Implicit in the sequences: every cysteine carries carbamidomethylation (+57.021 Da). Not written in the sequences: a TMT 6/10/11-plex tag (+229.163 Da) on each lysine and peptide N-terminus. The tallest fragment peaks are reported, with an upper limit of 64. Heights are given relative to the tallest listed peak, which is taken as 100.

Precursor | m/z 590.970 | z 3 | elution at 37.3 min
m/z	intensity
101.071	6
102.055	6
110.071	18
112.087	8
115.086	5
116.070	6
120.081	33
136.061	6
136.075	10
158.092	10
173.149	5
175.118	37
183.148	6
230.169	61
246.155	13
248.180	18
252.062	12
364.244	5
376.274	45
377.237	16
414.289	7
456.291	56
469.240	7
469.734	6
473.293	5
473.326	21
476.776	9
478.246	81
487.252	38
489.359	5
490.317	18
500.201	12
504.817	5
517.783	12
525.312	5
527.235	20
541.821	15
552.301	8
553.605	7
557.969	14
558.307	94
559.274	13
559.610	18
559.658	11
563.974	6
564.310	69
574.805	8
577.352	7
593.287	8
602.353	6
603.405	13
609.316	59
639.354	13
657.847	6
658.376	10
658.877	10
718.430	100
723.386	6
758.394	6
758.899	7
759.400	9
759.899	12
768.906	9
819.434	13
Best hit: FLLDCRNS(ph)PIAR [0.99]
Modifications: phosphorylation on S8
Theoretical neutral mass: 1769.8851 Da
Cleavages seen: 9 of 11
Source protein: Eukaryotic translation initiation factor 4E-binding protein 3-like (eif4ebp3l, Q98TT6)
Protein positions: 54-65
Organism: Danio rerio
Precursor neutral mass: 1769.888 Da
Order not fixed by the main ion series: C5-R6, P9-I10
Assigned peaks:
y1+ +R: 175.118
y2+ +A: 246.155
y4+ +PI: 456.291
y8++: 527.235
b1+ +F: 377.237
b2+ +L: 490.317
b3+ +L: 603.405
b4+ +D: 718.430
b6++ +CR: 517.783
b7++ +N: 574.805
y1-NH3+: 158.092
y5-H3PO4+: 525.312
y6-H3PO4+: 639.354
y8-H3PO4++: 478.246
b8-H3PO4++: 609.316
b9-H3PO4++: 657.847
parent-H3PO4+++: 558.307
R-NH3 immonium: 112.087
F immonium: 120.081
intact tag: 230.169

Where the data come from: Species sampled: Danio rerio. Experimental condition: material: liver; extract: IMAC phosphopeptide enrichment; tmt mix: wild type and elovl6 knockout livers. The peptides come from proteins digested with trypsin. Precursors were fragmented using HCD; instrument: Q Exactive Plus.